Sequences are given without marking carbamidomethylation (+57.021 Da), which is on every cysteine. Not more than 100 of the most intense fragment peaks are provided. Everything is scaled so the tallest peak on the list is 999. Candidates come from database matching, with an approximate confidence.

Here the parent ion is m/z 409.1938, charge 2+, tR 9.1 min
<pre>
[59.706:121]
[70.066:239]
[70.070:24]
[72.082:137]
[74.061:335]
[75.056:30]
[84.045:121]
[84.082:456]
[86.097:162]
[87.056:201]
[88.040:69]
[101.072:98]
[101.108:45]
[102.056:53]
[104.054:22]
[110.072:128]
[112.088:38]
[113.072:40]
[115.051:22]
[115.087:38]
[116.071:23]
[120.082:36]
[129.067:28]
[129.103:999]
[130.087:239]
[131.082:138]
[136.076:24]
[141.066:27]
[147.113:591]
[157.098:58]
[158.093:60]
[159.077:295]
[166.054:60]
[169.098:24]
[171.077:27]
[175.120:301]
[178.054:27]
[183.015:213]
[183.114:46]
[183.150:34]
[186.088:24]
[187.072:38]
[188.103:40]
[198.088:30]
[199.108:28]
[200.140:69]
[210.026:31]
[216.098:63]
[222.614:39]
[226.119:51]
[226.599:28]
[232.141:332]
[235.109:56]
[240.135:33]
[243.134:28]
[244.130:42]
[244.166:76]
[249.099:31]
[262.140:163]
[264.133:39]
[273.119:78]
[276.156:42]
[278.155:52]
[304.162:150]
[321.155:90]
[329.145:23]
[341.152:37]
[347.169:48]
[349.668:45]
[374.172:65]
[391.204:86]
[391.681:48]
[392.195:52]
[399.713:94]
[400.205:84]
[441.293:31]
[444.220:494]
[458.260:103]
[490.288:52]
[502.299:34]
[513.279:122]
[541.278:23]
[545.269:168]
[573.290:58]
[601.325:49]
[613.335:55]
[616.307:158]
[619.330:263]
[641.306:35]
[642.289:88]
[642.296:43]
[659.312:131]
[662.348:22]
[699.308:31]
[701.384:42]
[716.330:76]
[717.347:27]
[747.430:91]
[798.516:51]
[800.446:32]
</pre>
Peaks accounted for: 175.120 is y1 +R, 232.141 is y2 +G, 347.169 is y3 +D, 444.220 is y4 +P, 222.614 is y4++, 545.269 is y5 +T, 659.312 is y6 +N, 716.330 is y7 +G, 159.077 is b2 +TG, 273.119 is b3 +N, 374.172 is b4 +T, 158.093 is y1-NH3, 264.133 is y5-H2O++, 641.306 is y6-H2O, 642.289 is y6-NH3, 321.155 is y6-H2O++, 699.308 is y7-NH3, 349.668 is y7-H2O++, 141.066 is b2-H2O, 74.061 is a1, 131.082 is a2, 70.066 is imm. P, 87.056 is imm. N, 88.040 is imm. D, 112.088 is imm. R-NH3
Potential peptides:
- TGNTPDGR	very strong, 99%
PTMs: none
Formula: C31H52N12O14
Theoretical neutral mass: 816.3726 Da
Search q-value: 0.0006
Residues the ladder does not order: none

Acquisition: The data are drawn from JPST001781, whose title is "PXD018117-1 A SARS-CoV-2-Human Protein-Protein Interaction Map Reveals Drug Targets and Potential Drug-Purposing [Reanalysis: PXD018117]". Tagged SARS-CoV-2 proteins expressed in human cells, affinity purified with interacting host proteins, digested and analysed by LC-MS/MS on a Q Exactive Plus; results processed with MaxQuant. Protein digestion was performed with trypsin. Which instrument? Q Exactive Plus.